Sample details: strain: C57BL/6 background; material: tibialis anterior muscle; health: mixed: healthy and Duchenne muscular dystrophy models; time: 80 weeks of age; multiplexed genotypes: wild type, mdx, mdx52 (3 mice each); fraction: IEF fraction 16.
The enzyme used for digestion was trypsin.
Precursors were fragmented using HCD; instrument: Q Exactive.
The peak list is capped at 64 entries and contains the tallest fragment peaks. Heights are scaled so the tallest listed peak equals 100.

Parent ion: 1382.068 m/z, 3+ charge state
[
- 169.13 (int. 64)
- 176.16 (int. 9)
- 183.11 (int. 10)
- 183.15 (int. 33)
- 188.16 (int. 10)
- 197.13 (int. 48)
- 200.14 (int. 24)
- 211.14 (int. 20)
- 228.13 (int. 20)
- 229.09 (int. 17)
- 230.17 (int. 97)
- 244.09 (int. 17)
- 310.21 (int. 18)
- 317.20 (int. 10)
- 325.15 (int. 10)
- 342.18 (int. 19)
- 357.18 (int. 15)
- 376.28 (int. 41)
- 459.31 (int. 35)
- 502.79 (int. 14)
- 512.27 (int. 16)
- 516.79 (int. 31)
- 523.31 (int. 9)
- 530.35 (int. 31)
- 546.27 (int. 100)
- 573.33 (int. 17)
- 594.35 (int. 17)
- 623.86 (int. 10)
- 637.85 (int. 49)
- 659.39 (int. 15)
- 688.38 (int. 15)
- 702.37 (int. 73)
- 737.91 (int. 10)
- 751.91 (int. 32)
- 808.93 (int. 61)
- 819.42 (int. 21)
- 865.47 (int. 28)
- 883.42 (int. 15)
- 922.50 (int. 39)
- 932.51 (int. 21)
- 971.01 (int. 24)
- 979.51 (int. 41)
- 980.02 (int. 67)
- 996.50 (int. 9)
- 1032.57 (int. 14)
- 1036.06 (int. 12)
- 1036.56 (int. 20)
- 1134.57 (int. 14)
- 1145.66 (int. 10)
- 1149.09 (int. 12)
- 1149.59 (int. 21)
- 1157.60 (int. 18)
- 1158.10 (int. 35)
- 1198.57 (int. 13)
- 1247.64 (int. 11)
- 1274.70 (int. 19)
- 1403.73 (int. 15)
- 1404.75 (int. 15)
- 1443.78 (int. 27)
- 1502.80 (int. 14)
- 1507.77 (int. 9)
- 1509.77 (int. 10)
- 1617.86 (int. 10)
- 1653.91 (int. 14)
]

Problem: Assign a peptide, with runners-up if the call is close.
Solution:
1. (+229.16)-SNDK(+229.16)ELEEVNLNNIQDIPIPVLSDLC(+57.02)EAM(+15.99)K(+229.16) 99%

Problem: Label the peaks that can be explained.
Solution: {"b3": 546.27, "cleaved tag": 230.17, "b8++": 702.37, "b13++ M+1": 980.02, "internal-PV-CO": 169.13, "b10++": 808.93, "b7++": 637.85, "internal-PV": 197.13, "b13++": 979.51, "y1": 376.28, "b12++": 922.50, "b16++ M+1": 1158.10, "y2-CH4SO": 459.31, "internal-IP-CO": 183.15, "b9++": 751.91, "y3-CH4SO": 530.35, "b5++": 516.79, "b11++": 865.47, "y11-CH4SO": 1443.78, "internal-NL-CO": 200.14, "b13-NH3++": 971.01, "y6-CH4SO": 932.51, "y5-CH4SO": 819.42, "b16-NH3++ M+1": 1149.59, "internal-IP": 211.14, "b14++ M+1": 1036.56, "internal-NL": 228.13, "internal-NLN": 342.18, "b7": 1274.70, "internal-IPV": 310.21, "b16++": 1157.60, "internal-NN": 229.09, "b6++": 573.33, "y3": 594.35, "internal-QD": 244.09, "internal-PVLSD": 512.27, "y4-CH4SO": 659.39, "y5": 883.42, "internal-IQD": 357.18, "b5": 1032.57, "y8-CH4SO": 1134.57, "b9": 1502.80, "y13-CH4SO": 1653.91, "y8": 1198.57, "b14++": 1036.06, "b16-NH3++": 1149.09, "y9-CH4SO": 1247.64, "b1": 317.20, "b6": 1145.66, "y6": 996.50, "y11": 1507.77, "y2": 523.31}